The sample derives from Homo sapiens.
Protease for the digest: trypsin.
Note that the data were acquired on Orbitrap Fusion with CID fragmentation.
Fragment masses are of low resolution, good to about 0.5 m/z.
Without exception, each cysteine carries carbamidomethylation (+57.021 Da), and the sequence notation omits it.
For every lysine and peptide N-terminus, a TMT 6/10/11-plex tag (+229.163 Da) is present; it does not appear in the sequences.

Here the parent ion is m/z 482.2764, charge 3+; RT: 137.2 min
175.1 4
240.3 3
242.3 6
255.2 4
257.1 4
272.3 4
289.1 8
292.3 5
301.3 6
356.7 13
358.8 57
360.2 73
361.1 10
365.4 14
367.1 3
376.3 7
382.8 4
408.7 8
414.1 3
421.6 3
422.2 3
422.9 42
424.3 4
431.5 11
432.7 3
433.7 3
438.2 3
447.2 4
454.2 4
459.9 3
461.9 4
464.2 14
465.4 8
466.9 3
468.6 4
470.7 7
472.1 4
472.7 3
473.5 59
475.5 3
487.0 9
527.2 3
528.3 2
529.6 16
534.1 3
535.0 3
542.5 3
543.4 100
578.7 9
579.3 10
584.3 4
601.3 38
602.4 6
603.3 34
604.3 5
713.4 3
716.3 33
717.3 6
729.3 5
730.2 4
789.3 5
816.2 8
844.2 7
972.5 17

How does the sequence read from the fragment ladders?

The precursor ion (m/z 482.2764, charge 3+) has a neutral mass of 1443.807 Da.

Stepping through the y ions from the C-terminus, beginning from water plus a proton (19.018):
y1 175.1: +156.1 = R
y2 289.1: +114.0 = N
y3 360.2: +71.1 = A
y5 601.3: +241.1 = tentatively L/I + Q, order unknown
Subtract the last y ion from the whole peptide (MH+): 843.5 = an unresolved gap

b fragments, read from the N-terminus, starting with one proton (1.007):
b(n) 603.3: +602.3 = an unresolved gap
b(n) 716.3: +113.0 = L/I
b(n) 972.5: +256.2 = a mass that would fit Q + Q

Between the cleavages of b 716.3 and y 601.3, by the precursor mass: 128.2 = Q
Between the cleavages of b 972.5 and y 601.3, by the precursor mass: 128.0 = Q
Between the cleavages of b 972.5 and y 360.2, by the precursor mass: 113.1 = L/I

The steps fix [602.3 Da]LQQLANR, where a mass stands for residues that they leave open. Leu and Ile weigh the same, so both are written L.

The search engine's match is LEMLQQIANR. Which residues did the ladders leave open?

- (tmt)-LEM: calculated 602.330, observed 602.3
Whole peptide: calculated 1443.807 Da, measured 1443.807.

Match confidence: very strong, 99%
Fragment ions:
175.1 → y1
289.1 → y2
301.3 → y5²⁺
358.8 → b4²⁺
360.2 → y3
361.1 → y3+i
365.4 → y6²⁺
422.9 → b5²⁺
487.0 → b6²⁺ or y8²⁺
543.4 → b7²⁺
579.3 → b8²⁺
584.3 → y5-NH3
601.3 → y5
602.4 → y5+i
603.3 → b3
604.3 → b3+i
716.3 → b4
717.3 → b4+i
972.5 → b6